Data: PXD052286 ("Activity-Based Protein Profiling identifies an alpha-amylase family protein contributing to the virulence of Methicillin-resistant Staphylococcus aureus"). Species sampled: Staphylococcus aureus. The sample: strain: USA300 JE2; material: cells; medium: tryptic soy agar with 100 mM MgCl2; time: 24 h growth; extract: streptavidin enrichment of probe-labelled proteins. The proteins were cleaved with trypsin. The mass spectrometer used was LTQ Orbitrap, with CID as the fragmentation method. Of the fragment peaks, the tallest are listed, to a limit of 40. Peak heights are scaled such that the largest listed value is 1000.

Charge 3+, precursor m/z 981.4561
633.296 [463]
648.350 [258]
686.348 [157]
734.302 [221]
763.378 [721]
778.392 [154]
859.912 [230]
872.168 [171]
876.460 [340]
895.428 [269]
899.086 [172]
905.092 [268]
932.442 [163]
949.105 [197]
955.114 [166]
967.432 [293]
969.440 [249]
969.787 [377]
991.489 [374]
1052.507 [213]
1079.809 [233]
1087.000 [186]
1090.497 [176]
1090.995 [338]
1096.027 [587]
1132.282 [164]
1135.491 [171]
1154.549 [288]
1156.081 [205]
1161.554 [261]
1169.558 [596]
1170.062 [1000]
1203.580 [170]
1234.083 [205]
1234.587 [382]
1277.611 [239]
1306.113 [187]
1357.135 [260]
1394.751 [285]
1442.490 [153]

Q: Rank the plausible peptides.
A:
#1 ETTGSEFSSNLAAHIDQYDIDAMTGIR (prob. 0.99)

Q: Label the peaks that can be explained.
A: 1170.062 y21^2+ iso1, 763.378 y7, 1169.558 y21^2+, 1096.027 y20^2+, 633.296 y11-NH3^2+, 1234.587 y22^2+ iso1, 991.489 y9, 876.460 y8, 1090.995 b20^2+ iso1, 967.432 b18-H2O^2+, 1154.549 y10, 895.428 y16^2+, 648.350 y6, 1277.611 y23^2+, 859.912 y15^2+, 734.302 b7-H2O, 1052.507 y19^2+, 1234.083 y22^2+, 1306.113 y24^2+, 1090.497 b20^2+, 1135.491 b11-H2O

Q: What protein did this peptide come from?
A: Alkyl hydroperoxide reductase subunit F (ahpF, P66012), residues 256 to 282.